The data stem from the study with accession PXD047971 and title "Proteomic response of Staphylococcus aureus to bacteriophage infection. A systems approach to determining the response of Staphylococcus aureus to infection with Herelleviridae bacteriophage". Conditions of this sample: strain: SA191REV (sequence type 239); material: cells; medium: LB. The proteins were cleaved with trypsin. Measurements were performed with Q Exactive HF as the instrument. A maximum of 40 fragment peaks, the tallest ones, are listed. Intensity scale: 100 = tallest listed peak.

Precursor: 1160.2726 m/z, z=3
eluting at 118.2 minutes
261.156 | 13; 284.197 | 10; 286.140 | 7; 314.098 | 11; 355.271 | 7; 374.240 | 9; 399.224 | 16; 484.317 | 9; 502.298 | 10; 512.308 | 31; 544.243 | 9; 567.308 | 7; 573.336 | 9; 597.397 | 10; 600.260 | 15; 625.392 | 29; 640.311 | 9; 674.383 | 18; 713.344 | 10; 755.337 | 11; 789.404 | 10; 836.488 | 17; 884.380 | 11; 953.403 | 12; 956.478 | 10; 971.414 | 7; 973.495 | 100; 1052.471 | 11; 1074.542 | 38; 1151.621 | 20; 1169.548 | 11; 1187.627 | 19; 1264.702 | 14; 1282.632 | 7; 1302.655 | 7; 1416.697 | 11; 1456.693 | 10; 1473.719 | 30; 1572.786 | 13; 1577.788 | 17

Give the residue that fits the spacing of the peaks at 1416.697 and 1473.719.
A difference of 57.022 is observed; it matches glycine (G), residue mass 57.021.

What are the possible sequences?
{"ILGVELPNPSMIDESVVIVGNDLTPSDTAQLNK": 0.99}

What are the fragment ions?
261.16 -> y2 | 374.24 -> y3 | 502.30 -> y4 | 573.34 -> y5 | 674.38 -> y6 | 789.40 -> y7 | 973.50 -> y9 | 1074.54 -> y10 | 1187.63 -> y11 | 1302.66 -> y12 | 1416.70 -> y13 | 1473.72 -> y14 | 1572.79 -> y15 | 284.20 -> b3 | 512.31 -> b5 | 625.39 -> b6 | 836.49 -> b8 | 1151.62 -> b11 | 1264.70 -> b12 | 1456.69 -> y14-NH3 | 1577.79 -> b15-H2O | 597.40 -> a6 | 286.14 -> int GVE | 399.22 -> int LGVE | 544.24 -> int PSMID | 600.26 -> int PSDTAQ | 640.31 -> int PNPSMI

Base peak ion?
Peak m/z 973.495 -> y9: the last 9 residues (PSDTAQLNK), charge 1+.